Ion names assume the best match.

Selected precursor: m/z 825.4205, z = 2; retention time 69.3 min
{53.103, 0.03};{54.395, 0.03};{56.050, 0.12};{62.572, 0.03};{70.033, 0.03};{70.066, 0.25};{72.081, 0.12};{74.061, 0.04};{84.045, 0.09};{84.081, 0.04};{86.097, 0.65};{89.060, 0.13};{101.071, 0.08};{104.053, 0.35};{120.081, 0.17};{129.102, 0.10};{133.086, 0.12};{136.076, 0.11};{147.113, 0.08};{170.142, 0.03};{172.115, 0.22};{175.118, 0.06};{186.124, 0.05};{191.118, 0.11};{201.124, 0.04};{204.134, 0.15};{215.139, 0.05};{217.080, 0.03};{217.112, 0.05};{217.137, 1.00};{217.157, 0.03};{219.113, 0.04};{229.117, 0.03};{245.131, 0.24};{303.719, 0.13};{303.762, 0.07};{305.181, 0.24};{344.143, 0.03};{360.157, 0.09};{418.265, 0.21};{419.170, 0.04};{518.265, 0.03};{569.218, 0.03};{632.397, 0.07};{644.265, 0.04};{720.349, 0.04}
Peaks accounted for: [(72.081, "immonium V"), (74.061, "immonium T"), (84.045, "immonium E-H2O"), (84.081, "immonium K-NH3"), (86.097, "immonium L/I"), (104.053, "immonium M"), (129.102, "y1-H2O"), (147.113, "y1"), (186.124, "y2-H2O"), (201.124, "int. VT"), (204.134, "y2"), (215.139, "int. TI"), (217.080, "int. SE"), (217.137, "a2"), (229.117, "int. LD"), (245.131, "b2"), (305.181, "y3"), (344.143, "int. LDD"), (360.157, "b3"), (418.265, "y4"), (632.397, "y6")]
Peptide call: MLDDDSEIVTIITGK (near certain)
PTMs: none
Formula: C70H120N16O27S
Monoisotopic mass: 1648.8230 Da
Precursor error: +2.1 ppm
Share of listed intensity explained: 65%
Cleavages seen: 7 of 14
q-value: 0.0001
Neutral mass: 1648.826 Da
Residues whose order the peaks leave open: M1-L2, D4-V9, T10-I11

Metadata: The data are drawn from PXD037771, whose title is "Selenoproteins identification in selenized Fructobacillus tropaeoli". The origin of the sample is Fructobacillus tropaeoli. The sample: strain: CRL 2034; material: cell-free extract; medium: MRSf; time: 24 h growth; extract: size-exclusion chromatography selenium peak fraction, trypsin digest. The proteins underwent trypsin digestion. Instrument: Q Exactive HF, HCD.